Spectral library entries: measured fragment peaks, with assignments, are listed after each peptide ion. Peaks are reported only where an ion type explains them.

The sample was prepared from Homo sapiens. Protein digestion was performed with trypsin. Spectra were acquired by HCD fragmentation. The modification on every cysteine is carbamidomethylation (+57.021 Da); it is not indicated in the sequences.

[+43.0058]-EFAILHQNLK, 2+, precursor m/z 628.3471
• 102.055  25 = immonium E
• 110.072  28 = immonium H
• 120.081  59 = immonium F
• 129.103  12 = y1-H2O
• 130.087  10 = y1-NH3
• 145.061  29 = a1
• 147.113  25 = y1
• 173.056  100 = b1
• 219.113  14 = FA internal
• 266.126  16 = HQ internal
• 320.124  98 = b2
• 320.184  10 = y5^2+
• 374.242  16 = y3
• 376.722  17 = y6^2+
• 379.210  14 = LHQ internal
• 380.168  12 = HQN internal
• 391.162  67 = b3
• 484.287  16 = y4-H2O
• 485.273  21 = y4-NH3
• 493.252  17 = LHQN internal
• 502.300  25 = y4
• 504.247  13 = b4
• 639.359  38 = y5
• 752.443  63 = y6
• 865.528  30 = y7
• 936.562  18 = y8
How sure: very strong

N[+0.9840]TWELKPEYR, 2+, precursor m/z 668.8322
• 102.055  19 = immonium E
• 136.076  57 = immonium Y
• 159.092  98 = immonium W
• 175.119  33 = y1
• 189.086  16 = a2
• 217.081  12 = b2
• 288.134  11 = TW internal
• 316.128  23 = WE internal
• 338.182  56 = y2
• 385.148  10 = b3-H2O
• 403.160  10 = b3
• 514.196  12 = b4-H2O
• 532.204  22 = b4
• 560.792  33 = y8^2+
• 564.278  100 = y4
• 611.318  25 = y9^2+
• 659.826  10 = parent-H2O^2+
• 660.311  16 = parent-NH3^2+
• 692.374  56 = y5
• 805.456  61 = y6
• 934.497  39 = y7
How sure: very strong

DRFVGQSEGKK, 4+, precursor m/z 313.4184
• 120.081  60 = immonium F
• 129.103  35 = y1-H2O
• 130.087  8 = y1-NH3
• 147.113  19 = y1
• 255.109  31 = b2-NH3
• 272.135  73 = b2
• 330.172  21 = y6-NH3^2+
• 367.195  41 = y7^2+
• 391.209  19 = a3
• 419.204  100 = b3
• 548.305  65 = y5
How sure: very strong